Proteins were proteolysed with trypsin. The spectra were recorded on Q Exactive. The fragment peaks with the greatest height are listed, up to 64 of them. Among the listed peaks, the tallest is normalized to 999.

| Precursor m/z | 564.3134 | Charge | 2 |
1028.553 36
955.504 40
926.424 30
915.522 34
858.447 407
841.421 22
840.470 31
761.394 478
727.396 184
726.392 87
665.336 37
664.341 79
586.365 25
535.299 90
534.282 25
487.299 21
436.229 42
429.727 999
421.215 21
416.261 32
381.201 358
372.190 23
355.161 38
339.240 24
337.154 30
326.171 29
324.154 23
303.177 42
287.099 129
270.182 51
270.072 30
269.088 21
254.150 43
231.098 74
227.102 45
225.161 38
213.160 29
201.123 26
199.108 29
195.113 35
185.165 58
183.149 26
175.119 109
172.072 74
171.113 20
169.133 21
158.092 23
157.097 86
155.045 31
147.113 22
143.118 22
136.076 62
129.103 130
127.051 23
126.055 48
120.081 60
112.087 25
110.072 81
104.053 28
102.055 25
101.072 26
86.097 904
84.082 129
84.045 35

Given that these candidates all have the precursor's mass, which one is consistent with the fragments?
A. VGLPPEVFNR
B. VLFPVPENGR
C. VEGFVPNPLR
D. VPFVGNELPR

Option: A; peptide: VGLPPEVFNR. Counting the matched b and y ions gives 11 for A, 3 for B, 2 for C and 2 for D.

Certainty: secure
Interpreted peaks: immonium E-H2O 84.045, immonium L/I 86.097, immonium E 102.055, immonium R-NH3 112.087, immonium F 120.081, a2 129.103, internal GL-CO 143.118, b2 157.097, y1-NH3 158.092, internal GL 171.113, y1 175.119, internal PP 195.113, internal PE-CO 199.108, internal PE 227.102, b3 270.182, internal PPE 324.154, internal PEV 326.171, y6++ 381.201, y7-NH3++ 421.215, y7++ 429.727, y3 436.229, y4 535.299, y5 664.341, y6 761.394, y7-NH3 841.421, y7 858.447, y9 1028.553